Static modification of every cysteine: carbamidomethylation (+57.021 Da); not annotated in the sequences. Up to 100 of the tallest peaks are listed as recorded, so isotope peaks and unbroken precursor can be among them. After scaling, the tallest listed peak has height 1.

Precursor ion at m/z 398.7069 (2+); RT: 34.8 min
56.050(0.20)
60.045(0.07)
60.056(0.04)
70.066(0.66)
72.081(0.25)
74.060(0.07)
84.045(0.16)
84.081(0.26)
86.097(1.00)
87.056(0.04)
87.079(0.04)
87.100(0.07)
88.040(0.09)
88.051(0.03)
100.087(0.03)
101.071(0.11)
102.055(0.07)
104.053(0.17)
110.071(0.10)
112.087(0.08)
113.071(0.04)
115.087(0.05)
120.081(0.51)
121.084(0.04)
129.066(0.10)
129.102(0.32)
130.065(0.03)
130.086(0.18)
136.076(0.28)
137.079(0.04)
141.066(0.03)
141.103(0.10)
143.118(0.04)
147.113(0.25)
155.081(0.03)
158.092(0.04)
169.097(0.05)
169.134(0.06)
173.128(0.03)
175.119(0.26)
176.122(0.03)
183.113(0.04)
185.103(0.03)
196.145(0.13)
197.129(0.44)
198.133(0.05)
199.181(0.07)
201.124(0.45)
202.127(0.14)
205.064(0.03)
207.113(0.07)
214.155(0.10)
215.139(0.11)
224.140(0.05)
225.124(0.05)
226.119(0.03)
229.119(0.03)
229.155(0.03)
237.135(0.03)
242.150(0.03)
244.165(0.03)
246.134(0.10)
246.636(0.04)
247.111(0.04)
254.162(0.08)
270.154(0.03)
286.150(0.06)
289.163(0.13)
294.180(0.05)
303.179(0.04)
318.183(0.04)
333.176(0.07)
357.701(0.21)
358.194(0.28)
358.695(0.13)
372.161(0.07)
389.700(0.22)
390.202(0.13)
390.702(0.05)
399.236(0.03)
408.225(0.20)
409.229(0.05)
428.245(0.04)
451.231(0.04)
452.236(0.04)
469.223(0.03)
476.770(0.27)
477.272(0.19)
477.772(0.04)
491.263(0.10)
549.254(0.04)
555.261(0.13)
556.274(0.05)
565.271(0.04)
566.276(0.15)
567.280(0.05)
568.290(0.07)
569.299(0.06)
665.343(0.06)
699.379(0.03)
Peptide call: QIM[+15.9949]GGFK
Assignment confidence: near certain
Lower-ranked matches: none found
Modifications: oxidation on M3
Theoretical neutral mass: 795.3949 Da
Share of listed intensity explained: 37%
Cleavages seen: 4 of 6
From protein: Protein kinase C and casein kinase substrate in neurons protein 1 (Pacsin1, Q61644)
Protein positions: 121-127
Taxon: Mus musculus
Order taken from the database: Q1-I2
Fragment matches:
- immonium Q-NH3, 84.05
- immonium K-NH3, 84.08
- immonium L/I, 86.10
- immonium L/I M+1, 87.10
- a1, 101.07
- immonium M, 104.05
- immonium F, 120.08
- immonium F M+1, 121.08
- y1-H2O, 129.10
- y1-NH3, 130.09
- y1, 147.11
- a2, 214.16
- b2-H2O, 224.14
- b2-NH3, 225.12
- b2, 242.15
- y2, 294.18
- b3-NH3, 372.16
- precursor-H2O++, 389.70
- precursor-H2O++ M+1, 390.20
- precursor-H2O++ M+2, 390.70
- y4, 408.23
- y4 M+1, 409.23
- y5-CH4SO, 491.26
- y5, 555.26

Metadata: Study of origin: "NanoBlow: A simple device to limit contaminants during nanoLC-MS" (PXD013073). Derived from Mus musculus. The proteins were cleaved with trypsin. Which instrument and fragmentation? Q Exactive and HCD.